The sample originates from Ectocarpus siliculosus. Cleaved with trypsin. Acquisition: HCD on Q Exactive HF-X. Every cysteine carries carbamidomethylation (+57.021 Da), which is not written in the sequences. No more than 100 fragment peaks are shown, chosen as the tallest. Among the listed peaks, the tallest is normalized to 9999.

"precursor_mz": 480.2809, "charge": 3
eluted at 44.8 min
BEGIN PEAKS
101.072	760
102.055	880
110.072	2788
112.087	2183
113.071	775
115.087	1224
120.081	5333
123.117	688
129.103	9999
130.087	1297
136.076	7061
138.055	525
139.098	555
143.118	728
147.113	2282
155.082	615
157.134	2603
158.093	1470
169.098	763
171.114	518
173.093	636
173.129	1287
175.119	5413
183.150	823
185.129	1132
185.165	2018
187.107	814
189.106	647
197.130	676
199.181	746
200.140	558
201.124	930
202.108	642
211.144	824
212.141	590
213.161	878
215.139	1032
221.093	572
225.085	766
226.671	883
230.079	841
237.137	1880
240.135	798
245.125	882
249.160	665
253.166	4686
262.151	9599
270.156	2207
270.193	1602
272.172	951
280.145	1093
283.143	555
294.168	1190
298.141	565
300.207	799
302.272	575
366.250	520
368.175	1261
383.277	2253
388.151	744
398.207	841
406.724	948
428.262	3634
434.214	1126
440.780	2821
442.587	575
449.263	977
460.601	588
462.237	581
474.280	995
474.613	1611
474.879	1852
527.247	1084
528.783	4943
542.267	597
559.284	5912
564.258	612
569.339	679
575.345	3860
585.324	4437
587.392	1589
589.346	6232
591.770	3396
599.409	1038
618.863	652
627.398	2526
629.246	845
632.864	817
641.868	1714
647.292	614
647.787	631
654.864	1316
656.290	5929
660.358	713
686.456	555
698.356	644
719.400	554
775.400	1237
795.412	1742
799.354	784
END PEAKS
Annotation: 175.119 [y1 +R] | 262.151 [y2 +S] | 559.284 [y5 +PAE] | 280.145 [y5²⁺] | 406.724 [y7²⁺ +PR] | 528.783 [y9²⁺ +PF] | 585.324 [y10²⁺ +L] | 442.587 [y11³⁺ +R] | 270.193 [b2 +LR] | 383.277 [b3 +L] | 627.398 [b5 +PF] | 440.780 [b7²⁺ +PR] | 589.346 [b10²⁺ +PAE] | 632.864 [b11²⁺ +S] | 158.093 [y1-NH3] | 245.125 [y2-NH3] | 698.356 [y6-NH3] | 795.412 [y7-NH3] | 398.207 [y7-NH3²⁺] | 654.864 [y11-NH3²⁺] | 253.166 [b2-NH3] | 366.250 [b3-NH3] | 474.280 [parent-H2O³⁺] | 169.098 [int PA] | 183.150 [int LP-CO] | 211.144 [int LP] | 298.141 [int PAE] | 102.055 [immonium E] | 112.087 [immonium R-NH3] | 120.081 [immonium F] | 474.613 [parent-H2O³⁺ 13C]
Proposed sequence: LRLPFPRPAESR (secure)
Formula: C65H107N21O16
Mass error: +0.3 ppm
Matched intensity: 44%
Measured neutral mass: 1437.821 Da